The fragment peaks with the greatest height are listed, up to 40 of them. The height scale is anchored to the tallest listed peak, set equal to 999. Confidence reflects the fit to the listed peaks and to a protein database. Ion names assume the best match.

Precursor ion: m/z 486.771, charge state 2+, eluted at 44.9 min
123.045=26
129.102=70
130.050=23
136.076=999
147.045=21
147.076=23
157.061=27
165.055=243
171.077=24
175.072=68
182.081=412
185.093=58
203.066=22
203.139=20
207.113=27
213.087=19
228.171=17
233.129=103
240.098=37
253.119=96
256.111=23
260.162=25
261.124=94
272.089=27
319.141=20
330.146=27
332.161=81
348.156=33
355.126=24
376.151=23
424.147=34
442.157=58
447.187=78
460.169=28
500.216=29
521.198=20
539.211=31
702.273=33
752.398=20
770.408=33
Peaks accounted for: 203.139 y2+ +LA | 213.087 b2+ +DP | 770.408 b7+ | 752.398 b7-H2O+ | 185.093 a2+
Interpretation: DPSQKTLLA (prob. 0.85); something else (prob. 0.15)
Molecular formula: C42H73N11O15 | Share of listed intensity explained: 5% | Cleavages seen: 2 of 8 | Protein: Metastasis-associated protein MTA3 (LOC113504993, A0A7E5WRR6) | Observed mass: 971.527 Da | Order not shown by the fragments: D1-P2, S3-L7, L8-A9

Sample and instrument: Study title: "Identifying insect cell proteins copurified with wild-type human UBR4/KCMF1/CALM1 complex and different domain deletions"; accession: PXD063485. The origin of the sample is Trichoplusia ni. Conditions of this sample: strain: High Five cells; material: purified recombinant human UBR4/KCMF1/CALM1 complex with copurified insect proteins; extract: HisTrap affinity and size-exclusion purification. The protease here was Asp-N. Setup: Orbitrap Exploris 480, HCD.